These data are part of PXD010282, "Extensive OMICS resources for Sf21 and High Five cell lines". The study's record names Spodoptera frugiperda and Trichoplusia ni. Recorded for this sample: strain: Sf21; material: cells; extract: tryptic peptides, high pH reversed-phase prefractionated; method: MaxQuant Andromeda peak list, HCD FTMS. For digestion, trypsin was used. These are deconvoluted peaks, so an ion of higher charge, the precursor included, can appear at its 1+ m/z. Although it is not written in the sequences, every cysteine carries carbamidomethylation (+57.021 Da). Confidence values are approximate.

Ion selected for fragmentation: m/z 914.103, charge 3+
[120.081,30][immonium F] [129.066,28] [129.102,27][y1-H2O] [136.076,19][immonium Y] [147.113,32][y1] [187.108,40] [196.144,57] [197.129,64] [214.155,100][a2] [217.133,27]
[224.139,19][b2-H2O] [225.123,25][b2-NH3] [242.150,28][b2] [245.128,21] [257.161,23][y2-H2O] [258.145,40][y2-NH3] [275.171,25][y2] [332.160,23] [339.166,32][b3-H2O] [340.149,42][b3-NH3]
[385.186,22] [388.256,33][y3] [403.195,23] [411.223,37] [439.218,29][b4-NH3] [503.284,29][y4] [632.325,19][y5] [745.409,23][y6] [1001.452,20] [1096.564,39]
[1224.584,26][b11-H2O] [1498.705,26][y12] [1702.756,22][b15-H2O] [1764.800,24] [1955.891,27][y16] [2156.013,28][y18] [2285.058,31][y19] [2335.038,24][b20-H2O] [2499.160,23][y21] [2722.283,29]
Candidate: QIDVETVGERN(+0.98)AEYDQFLEDLQK (90%)
Modifications: deamidation on N11 | Theoretical neutral mass: 2739.2875 Da | Explained intensity: 63% | Residues the ladder does not order: Q1-I2, D3-V4, T6-V7, G8-N11, A12-F17